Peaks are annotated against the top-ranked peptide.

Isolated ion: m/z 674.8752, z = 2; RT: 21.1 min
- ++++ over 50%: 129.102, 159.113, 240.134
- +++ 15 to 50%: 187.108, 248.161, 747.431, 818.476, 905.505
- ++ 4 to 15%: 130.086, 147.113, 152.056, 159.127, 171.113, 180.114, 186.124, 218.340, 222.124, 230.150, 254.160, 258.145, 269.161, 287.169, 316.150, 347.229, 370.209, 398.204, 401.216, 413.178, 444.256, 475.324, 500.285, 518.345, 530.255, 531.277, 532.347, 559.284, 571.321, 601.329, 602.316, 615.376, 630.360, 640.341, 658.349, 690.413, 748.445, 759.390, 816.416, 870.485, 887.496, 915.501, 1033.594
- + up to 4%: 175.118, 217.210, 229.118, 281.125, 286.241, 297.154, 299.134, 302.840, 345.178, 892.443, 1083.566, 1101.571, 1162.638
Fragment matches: 147.11 [y1 +K]; 248.16 [y2 +T]; 347.23 [y3 +V]; 475.32 [y4 +K]; 532.35 [y5 +G]; 690.41 [y7 +GT]; 747.43 [y8 +G]; 818.48 [y9 +A]; 905.51 [y10 +S]; 1033.59 [y11 +K]; 1162.64 [y12 +E]; 187.11 [b2 +SV]; 316.15 [b3 +E]; 531.28 [b5 +KS]; 602.32 [b6 +A]; 129.10 [y1-H2O]; 130.09 [y1-NH3]; 230.15 [y2-H2O]; 615.38 [y6-H2O]; 887.50 [y10-H2O]; 444.26 [y10-H2O++]; 1083.57 [b12-H2O]; 159.11 [a2]; 186.12 [GK internal]; 229.12 [VE internal]; 240.13 [EK-H2O internal]; 258.15 [EK internal]; 269.16 [KSA-H2O internal]; 287.17 [KSA internal]; 345.18 [EKS internal]
Possible peptides:
  SVEKSAGGTGKVTK, confident, 99%
PTMs: none
From protein: Elongation factor 1-alpha (CNMCM8927_006798, A0AAN5YX83)
Residues: 439-452

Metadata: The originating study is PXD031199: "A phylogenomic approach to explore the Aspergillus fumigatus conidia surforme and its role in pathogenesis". Peptides were generated by digestion with trypsin. Tandem mass spectra were obtained on Q Exactive HF.